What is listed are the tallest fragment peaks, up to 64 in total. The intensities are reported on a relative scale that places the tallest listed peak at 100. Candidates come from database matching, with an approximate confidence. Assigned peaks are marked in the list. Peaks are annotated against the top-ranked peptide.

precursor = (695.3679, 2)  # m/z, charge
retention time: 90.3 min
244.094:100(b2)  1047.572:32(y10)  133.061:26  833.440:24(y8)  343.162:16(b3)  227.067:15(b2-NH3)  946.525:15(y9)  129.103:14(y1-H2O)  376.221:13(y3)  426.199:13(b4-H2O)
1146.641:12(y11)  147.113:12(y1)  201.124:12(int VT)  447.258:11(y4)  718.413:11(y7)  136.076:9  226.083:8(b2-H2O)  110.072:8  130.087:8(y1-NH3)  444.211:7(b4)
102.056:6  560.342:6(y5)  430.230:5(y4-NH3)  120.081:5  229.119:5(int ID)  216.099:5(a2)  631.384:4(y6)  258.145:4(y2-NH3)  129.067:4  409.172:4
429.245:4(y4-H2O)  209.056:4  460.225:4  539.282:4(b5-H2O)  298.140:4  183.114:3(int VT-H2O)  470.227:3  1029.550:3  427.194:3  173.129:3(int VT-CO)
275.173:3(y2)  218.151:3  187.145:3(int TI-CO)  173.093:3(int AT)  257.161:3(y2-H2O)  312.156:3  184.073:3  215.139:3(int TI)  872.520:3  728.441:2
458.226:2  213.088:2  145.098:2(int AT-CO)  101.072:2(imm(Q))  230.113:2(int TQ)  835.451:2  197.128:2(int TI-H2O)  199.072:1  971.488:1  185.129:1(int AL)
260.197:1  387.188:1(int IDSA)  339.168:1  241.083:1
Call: DQVTIDSALATQK
Certainty: 99%
Theoretical neutral mass: 1388.7147 Da; Organism: Homo sapiens; Stretches of unproven order: D1-Q2

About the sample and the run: Source organism: Homo sapiens. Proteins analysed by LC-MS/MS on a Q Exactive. The sample: method: Q Exactive, LC-MS/MS. Peptide fragmentation: HCD.